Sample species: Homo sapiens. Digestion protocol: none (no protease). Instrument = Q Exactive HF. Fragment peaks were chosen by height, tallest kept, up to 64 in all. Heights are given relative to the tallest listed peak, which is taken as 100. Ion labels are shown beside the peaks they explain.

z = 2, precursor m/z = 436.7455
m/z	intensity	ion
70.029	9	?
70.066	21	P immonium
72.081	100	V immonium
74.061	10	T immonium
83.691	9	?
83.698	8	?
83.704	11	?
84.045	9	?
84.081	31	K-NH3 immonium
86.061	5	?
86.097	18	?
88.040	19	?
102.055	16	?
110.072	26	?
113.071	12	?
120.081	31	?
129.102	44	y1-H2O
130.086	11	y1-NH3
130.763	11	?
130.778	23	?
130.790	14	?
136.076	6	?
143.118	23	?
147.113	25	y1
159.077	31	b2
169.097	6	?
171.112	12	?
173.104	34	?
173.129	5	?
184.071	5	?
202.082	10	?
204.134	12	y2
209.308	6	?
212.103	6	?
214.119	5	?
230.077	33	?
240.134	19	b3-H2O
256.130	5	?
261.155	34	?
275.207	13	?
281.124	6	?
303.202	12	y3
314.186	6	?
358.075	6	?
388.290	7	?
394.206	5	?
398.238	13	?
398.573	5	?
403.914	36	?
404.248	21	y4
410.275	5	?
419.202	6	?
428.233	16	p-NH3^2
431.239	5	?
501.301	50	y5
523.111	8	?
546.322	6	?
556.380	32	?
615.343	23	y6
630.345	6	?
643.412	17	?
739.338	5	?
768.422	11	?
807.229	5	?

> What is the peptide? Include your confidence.
GTVNPTVGK
Reliability: 99%
Next best: none

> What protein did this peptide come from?
Teneurin-4 (TENM4, Q6N022), residues 1789 to 1797.

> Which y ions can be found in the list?
y1, y2, y3, y4, y5 and y6.

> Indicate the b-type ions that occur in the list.
b2.

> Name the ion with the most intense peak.
m/z 72.081 represents V immonium, namely the immonium ion of valine.